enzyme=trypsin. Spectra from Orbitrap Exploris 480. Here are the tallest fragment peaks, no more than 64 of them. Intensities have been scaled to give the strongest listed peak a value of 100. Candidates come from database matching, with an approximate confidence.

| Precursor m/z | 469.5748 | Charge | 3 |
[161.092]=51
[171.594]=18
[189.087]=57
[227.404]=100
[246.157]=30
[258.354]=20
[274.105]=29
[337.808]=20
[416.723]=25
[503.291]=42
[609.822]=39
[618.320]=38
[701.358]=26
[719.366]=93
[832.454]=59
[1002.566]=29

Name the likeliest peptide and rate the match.
STSEGLLTDKEAR 0.99

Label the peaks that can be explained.
161.092 → a2
189.087 → b2
246.157 → y2
274.105 → internal-SEG
416.723 → y7(2+)
503.291 → y4
609.822 → y11(2+)
618.320 → y5
701.358 → y6-18
719.366 → y6
832.454 → y7
1002.566 → y9

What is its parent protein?
Small ribosomal subunit protein uS8 (rpsH, Q04MM2), residues 107 to 119.

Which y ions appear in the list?
y2, y4, y5, y6, y7, y9 and y11.

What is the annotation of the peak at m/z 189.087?
Assignment for m/z 189.087: b2, i.e. the first 2 residues (ST), charge 1+.

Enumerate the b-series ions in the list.
b2.